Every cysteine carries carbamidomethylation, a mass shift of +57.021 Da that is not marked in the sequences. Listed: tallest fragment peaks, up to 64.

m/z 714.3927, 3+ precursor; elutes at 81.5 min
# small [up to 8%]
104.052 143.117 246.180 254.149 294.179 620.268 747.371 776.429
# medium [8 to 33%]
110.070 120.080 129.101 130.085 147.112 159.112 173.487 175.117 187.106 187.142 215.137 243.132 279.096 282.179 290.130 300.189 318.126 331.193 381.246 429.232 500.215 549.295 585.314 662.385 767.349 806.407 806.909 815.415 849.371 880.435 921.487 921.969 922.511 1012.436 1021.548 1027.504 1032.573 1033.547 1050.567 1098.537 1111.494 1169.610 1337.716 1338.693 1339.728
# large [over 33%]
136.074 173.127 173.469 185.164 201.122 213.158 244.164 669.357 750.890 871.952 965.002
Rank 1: VLSVLEYPAHEQIAIFSPK
Probability correct: 0.99
Modified residues: none; Elemental formula: C101H157N23O28; Protein match: Aminopeptidase (ROHU_024355, A0A498MIP9); Location: 109-127; Species: Labeo rohita; Neutral mass: 2140.156 Da
Assigned peaks:
  147.112 y1
  244.164 y2
  331.193 y3
  662.385 y6
  1032.573 y9
  1169.610 y10
  585.314 y10^2+
  1337.716 y12
  669.357 y12^2+
  750.890 y13^2+
  815.415 y14^2+
  871.952 y15^2+
  921.487 y16^2+
  965.002 y17^2+
  1021.548 y18^2+
  213.158 b2
  300.189 b3
  129.101 y1-18
  130.085 y1-17
  806.407 y14-18^2+
  806.909 y14-17^2+
  282.179 b3-18
  381.246 b4-18
  185.164 a2
  159.112 int. SV-28
  173.127 int. LS-28
  187.106 int. SV
  201.122 int. LS
  215.137 int. LE-28
  243.132 int. LE
  429.232 int. SVLE
  110.070 imm H
  120.080 imm F
  136.074 imm Y

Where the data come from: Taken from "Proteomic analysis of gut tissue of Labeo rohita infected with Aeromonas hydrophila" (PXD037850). The origin of the sample is Labeo rohita. Sample conditions: material: intestine tissue; treatment: vehicle (PBS injection); time: 48 hours post infection. Digested with trypsin. The spectra come from Orbitrap Fusion, and fragmentation was by HCD.